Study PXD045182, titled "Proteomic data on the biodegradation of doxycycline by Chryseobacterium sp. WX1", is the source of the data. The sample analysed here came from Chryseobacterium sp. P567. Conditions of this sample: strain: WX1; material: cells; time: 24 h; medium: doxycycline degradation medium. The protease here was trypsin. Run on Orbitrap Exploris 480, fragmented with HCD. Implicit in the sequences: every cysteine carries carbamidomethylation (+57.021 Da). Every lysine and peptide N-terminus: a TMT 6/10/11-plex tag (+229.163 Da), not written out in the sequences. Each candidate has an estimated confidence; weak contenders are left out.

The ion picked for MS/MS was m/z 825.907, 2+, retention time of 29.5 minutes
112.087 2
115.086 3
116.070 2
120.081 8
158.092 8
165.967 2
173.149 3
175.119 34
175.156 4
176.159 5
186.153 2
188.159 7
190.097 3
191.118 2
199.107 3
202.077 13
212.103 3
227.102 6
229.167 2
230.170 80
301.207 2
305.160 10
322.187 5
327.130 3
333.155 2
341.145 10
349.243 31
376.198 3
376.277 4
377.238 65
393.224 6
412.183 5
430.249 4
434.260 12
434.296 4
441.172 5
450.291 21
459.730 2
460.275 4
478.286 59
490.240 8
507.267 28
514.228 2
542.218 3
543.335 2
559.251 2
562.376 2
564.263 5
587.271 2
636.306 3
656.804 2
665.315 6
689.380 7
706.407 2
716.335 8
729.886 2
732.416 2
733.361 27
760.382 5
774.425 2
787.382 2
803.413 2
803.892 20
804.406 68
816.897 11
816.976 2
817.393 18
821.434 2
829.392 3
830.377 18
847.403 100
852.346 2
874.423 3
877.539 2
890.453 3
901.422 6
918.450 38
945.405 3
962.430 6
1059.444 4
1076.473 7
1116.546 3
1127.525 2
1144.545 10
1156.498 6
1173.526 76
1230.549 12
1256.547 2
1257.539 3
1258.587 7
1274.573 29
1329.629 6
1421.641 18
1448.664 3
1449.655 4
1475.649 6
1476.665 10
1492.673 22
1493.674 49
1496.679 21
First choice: FTPNDNPENAFR
Probability correct: 0.99
Mods: only the fixed ones
Chemical formula: C70[13C]4H108N19[15N]O23
Intensity explained: 75%
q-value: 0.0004
Protein: Isoleucine--tRNA ligase (ileS, A0AAD0YX32)
Position in protein: 330-341
Precursor neutral mass: 1649.799 Da
Identified fragments: 112.087 imm. R-NH3 | 120.081 imm. F | 158.092 y1-NH3 | 175.119 y1 | 199.107 int. TP | 212.103 int. PN | 227.102 int. PE | 230.170 whole tag | 305.160 y2-NH3 | 322.187 y2 | 327.130 int. PND | 333.155 int. NAF | 341.145 int. NPE | 349.243 a1 | 376.198 y3-NH3 | 377.238 b1 | 393.224 y3 | 412.183 int. PENA | 441.172 int. PNDN | 450.291 a2 | 460.275 b2-H2O | 478.286 b2 | 490.240 y4-NH3 | 507.267 y4 | 559.251 int. PENAF | 587.271 y10 2+ | 636.306 y5 | 689.380 b4 | 716.335 y6-NH3 | 733.361 y6 | 787.382 b5-NH3 | 804.406 b5 | 816.897 precursor-H2O 2+ | 817.393 precursor-NH3 2+ | 829.392 y7-H2O | 830.377 y7-NH3 | 847.403 y7 | 890.453 a6 | 901.422 b6-NH3 | 918.450 b6 | 945.405 y8-NH3 | 962.430 y8 | 1059.444 y9-NH3 | 1076.473 y9 | 1116.546 a8 | 1127.525 b8-NH3 | 1144.545 b8 | 1156.498 y10-NH3 | 1173.526 y10 | 1257.539 y11-NH3 | 1258.587 b9 | 1274.573 y11 | 1329.629 b10